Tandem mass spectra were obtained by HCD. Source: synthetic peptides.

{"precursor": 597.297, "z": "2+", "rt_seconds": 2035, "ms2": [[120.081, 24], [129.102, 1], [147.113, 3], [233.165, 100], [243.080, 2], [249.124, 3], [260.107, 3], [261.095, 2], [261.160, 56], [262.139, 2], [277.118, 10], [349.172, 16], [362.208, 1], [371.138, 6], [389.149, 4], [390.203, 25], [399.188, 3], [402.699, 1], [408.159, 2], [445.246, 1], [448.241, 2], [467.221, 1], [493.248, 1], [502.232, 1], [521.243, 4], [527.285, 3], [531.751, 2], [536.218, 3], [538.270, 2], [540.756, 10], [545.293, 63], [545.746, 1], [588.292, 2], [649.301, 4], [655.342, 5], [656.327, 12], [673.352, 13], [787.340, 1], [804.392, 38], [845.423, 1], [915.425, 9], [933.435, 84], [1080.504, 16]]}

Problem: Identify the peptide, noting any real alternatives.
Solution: LFEMQPVSDK (confidence 99%)

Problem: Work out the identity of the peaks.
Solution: 233.165 a2+; 933.435 y8+; 545.293 y5+; 261.160 b2+; 804.392 y7+; 390.203 b3+; 120.081 immonium F; 1080.504 y9+; 349.172 y3+; 673.352 y6+; 656.327 y6-NH3+; 540.756 y9++; 277.118 int(FE); 915.425 b8-NH3+; 371.138 int(EMQ-H2O); 655.342 y6-H2O+; 649.301 b5+; 521.243 b4+; 389.149 int(EMQ); 249.124 int(FE-CO); 260.107 int(MQ); 399.188 int(PVSD); 536.218 int(FEMQ); 147.113 y1+; 527.285 y5-H2O+; 262.139 y2+; 408.159 int(FEM); 531.751 y9-H2O++; 588.292 parent-H2O++; 448.241 y4+; 402.699 y7++; 362.208 a3+; 467.221 y8++; 129.102 y1-H2O+; 845.423 b7+; 493.248 a4+

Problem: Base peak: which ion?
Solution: m/z 233.165 is assigned as a2+, that is, the first 2 residues (LF), charge 1+, minus CO.

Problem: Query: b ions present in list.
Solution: b2, b3, b4, b5 and b7.

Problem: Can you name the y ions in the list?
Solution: y1, y2, y3, y4, y5, y6, y7, y8 and y9.